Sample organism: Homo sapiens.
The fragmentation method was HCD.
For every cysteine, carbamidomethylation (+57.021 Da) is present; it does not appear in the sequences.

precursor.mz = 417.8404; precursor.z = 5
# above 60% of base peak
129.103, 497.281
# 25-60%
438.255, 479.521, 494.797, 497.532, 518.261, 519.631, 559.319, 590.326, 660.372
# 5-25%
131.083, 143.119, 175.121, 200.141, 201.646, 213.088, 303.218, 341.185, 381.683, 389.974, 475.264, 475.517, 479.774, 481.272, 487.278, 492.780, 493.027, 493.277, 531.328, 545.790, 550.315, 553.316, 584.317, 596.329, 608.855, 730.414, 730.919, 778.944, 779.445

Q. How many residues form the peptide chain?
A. 18 amino acid residues.

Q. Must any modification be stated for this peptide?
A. None.

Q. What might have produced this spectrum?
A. VAKETPDKVELSKEEVKR (99%)

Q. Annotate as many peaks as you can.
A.
143.119 → a_2
175.121 → y_1
201.646 → y_3++
303.218 → y_2
341.185 → int(PDK)
438.255 → y_7++
487.278 → y_12+++
494.797 → y_8++
519.631 → y_13+++
531.328 → y_4
550.315 → y_9-H2O++
553.316 → y_14+++
559.319 → y_9++
596.329 → y_15+++
608.855 → y_10++
660.372 → y_5
730.414 → y_12++
730.919 → y_12++ 13C
778.944 → y_13++
779.445 → y_13++ 13C

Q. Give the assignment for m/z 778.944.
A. Ion: y_13++. m/z: 778.944. Corresponds to the last 13 residues (PDKVELSKEEVKR), charge 2+.